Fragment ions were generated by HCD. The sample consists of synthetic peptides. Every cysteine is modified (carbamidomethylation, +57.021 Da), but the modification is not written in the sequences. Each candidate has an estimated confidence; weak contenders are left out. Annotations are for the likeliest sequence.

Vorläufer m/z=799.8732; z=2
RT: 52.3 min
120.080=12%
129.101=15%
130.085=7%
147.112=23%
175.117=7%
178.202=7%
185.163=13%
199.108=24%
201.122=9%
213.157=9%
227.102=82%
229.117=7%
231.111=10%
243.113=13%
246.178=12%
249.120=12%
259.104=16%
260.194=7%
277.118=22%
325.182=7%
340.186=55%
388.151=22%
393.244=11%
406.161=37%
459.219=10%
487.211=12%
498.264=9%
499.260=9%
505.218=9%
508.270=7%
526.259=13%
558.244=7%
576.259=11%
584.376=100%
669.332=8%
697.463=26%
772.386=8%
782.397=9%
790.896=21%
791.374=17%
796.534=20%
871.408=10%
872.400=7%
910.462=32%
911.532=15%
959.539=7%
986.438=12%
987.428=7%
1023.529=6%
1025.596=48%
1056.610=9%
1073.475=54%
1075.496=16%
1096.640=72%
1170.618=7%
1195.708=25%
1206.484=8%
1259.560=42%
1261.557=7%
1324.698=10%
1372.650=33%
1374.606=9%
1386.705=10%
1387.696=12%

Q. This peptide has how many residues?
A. 13 amino acid residues.

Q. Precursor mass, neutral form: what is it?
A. 1597.732 Da = 2 × (m/z − 1.00728).

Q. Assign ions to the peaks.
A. {"147.112": "y1", "246.178": "y2", "393.244": "y3", "508.270": "y4", "871.408": "y7", "986.438": "y8", "1073.475": "y9", "1259.560": "y10", "1372.650": "y11", "227.102": "b2", "340.186": "b3", "526.259": "b4", "1206.484": "b10", "129.101": "y1-H2O", "130.085": "y1-NH3", "199.108": "a2", "498.264": "a4", "791.374": "p-NH3++", "120.080": "imm(F)"}

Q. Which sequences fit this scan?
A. PELWSDDFTDFVK
ID confidence: 99%

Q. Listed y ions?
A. y1, y2, y3, y4, y7, y8, y9, y10 and y11.